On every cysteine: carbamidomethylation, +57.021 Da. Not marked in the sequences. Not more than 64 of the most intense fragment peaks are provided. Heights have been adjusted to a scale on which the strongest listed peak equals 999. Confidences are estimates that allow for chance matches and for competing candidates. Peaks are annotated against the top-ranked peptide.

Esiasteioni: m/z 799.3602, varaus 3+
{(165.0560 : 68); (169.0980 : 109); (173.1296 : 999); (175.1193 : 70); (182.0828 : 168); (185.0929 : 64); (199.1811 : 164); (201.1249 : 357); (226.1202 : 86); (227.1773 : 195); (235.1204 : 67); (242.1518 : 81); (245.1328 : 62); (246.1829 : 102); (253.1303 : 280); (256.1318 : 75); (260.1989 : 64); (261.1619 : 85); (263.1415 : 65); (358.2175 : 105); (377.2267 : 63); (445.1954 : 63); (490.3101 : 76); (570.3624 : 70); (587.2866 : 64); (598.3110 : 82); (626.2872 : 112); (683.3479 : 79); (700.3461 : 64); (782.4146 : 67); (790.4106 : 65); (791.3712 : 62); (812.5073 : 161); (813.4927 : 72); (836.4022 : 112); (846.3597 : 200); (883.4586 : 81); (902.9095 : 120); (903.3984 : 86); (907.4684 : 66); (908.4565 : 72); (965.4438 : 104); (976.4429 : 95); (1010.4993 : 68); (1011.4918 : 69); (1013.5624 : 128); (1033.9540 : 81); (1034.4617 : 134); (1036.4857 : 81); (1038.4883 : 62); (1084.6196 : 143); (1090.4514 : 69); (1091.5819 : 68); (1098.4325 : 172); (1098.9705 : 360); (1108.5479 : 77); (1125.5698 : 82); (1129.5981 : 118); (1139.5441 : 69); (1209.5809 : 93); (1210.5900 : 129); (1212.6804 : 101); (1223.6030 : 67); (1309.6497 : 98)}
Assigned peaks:
- y2, 246.1829
- y3, 377.2267
- y4, 490.3101
- y7, 836.4022
- y8, 965.4438
- y9, 1036.4857
- y15^2+, 846.3597
- y16^2+, 902.9095
- y17^2+, 976.4429
- y18^2+, 1033.9540
- b2, 201.1249
- b4, 445.1954
- a2, 173.1296
- y18^2+ isotope, 1034.4617
ID: SIEDFISCLDSAAEACDIMVK with a sodium ion in place of a proton (+21.982 Da); the site is not settled
Chance of being right: 90%
Other contenders: none
From protein: E3 UFM1-protein ligase 1 (UFL1, O94874)
Location: 634-654
Observed mass: 2395.059 Da

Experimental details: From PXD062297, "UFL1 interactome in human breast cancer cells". The sample analysed here came from Homo sapiens. Enzyme: trypsin. Note that the data were acquired on Q Exactive with HCD fragmentation.